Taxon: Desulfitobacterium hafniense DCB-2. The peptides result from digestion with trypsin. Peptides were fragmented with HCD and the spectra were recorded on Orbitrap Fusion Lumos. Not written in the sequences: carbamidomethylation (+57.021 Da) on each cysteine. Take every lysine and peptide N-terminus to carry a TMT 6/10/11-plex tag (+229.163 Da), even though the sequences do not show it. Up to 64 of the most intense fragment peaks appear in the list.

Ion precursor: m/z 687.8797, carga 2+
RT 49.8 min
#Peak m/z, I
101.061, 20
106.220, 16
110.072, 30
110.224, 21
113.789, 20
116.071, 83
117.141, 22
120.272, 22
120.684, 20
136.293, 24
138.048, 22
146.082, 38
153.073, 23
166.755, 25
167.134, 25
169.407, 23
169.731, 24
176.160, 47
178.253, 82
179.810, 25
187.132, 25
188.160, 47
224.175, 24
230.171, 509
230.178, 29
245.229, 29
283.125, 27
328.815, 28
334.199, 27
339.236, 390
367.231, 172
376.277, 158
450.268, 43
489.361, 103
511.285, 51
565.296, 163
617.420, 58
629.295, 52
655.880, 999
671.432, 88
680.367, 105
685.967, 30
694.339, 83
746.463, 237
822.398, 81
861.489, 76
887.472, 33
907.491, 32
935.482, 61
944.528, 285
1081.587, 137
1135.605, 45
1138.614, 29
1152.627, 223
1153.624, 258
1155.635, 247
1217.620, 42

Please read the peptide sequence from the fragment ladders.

At charge 2+, a precursor m/z of 687.8797 gives a neutral mass of 1373.745 Da.

y series from the C-terminal end, starting value H2O + H+ (19.018):
y1 376.277: +357.259 = K(+229.16)
y2 489.361: +113.084 = L/I
y3 617.420: +128.059 = Q
y4 746.463: +129.043 = E
y5 861.489: +115.026 = D
Difference between MH+ and the last y ion: 513.26 = a gap (could be H + M(+15.99), after taking off the terminal +229.16, in either order)

Here is the b series, read from the N-terminus and starting from a proton (1.007):
b1 367.231: +366.224 = H with the terminal +229.16
b3 629.295: +262.064 = a gap (could be D + M(+15.99), or M + M, in either order)

Given the precursor mass, the b ion at 367.231 and the y ion at 861.489 break bonds that are 147.04 apart: M(+15.99)

The peptide HM(ox)DEQLK is the match, with a theoretical mass of 1373.738 Da. The masses do not tell L from I, so that choice is not read from the ladders.

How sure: confident
Matched peaks:
mz,ion
110.072,Imm-H
230.171,cleaved tag
339.236,a1
367.231,b1
376.277,y1
450.268,b2-CH4SO
489.361,y2
565.296,b3-CH4SO
617.420,y3
629.295,b3
655.880,p-CH4SO++
694.339,b4-CH4SO
746.463,y4
822.398,b5-CH4SO
861.489,y5
935.482,b6-CH4SO
944.528,y6-CH4SO